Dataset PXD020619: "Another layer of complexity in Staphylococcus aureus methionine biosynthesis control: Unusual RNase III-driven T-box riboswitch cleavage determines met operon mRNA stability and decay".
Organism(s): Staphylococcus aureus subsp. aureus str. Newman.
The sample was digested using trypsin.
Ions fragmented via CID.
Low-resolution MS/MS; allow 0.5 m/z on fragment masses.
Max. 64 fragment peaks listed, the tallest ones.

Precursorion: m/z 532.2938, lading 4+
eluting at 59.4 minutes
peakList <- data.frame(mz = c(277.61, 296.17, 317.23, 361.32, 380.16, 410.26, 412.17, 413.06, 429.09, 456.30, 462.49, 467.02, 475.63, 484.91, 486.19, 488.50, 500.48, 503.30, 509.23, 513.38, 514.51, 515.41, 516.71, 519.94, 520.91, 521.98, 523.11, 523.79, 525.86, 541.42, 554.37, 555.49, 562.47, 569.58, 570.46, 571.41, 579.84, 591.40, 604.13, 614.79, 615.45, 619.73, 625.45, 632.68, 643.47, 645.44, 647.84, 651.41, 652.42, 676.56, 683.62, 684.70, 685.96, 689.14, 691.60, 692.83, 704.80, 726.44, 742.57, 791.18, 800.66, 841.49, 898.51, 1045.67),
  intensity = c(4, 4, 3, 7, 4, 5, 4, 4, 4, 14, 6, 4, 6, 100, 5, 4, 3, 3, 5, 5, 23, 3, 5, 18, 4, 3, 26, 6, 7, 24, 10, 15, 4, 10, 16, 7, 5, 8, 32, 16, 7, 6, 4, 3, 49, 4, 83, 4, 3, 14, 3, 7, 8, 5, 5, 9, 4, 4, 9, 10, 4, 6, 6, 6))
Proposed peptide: ANMTKPVVGFIGGQTAPPGKR
Probability correct: 0.99
Mods: none | Formula: C94H156N28O26S | Calculated mass: 2125.1466 Da | Error: -0.3 ppm | Explained intensity: 61% | Backbone bonds with an ion: 12 of 20 | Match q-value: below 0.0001 | From protein: Succinate--CoA ligase [ADP-forming] subunit alpha (sucD, P66866) | Location: 224-244 | Organism: Staphylococcus aureus | Neutral mass: 2125.146 Da | Stretches of unproven order: P6-V8, G13-Q14, T15-A16, P17-R21
Peaks accounted for:
b3: 317.23
y9²⁺: 456.30
y10²⁺: 484.91
b10-H2O²⁺: 514.51
y11²⁺: 541.42
y5: 554.37
y17³⁺: 570.46
y18³⁺: 604.13
y12²⁺: 614.79
b6 or y13²⁺: 643.47
y19³⁺: 647.84
y20³⁺: 685.96
y14²⁺ or b14-NH3²⁺: 692.83
y7: 726.44
b7 or y15²⁺: 742.57
y16²⁺: 791.18
b8: 841.49
b9: 898.51
b10: 1045.67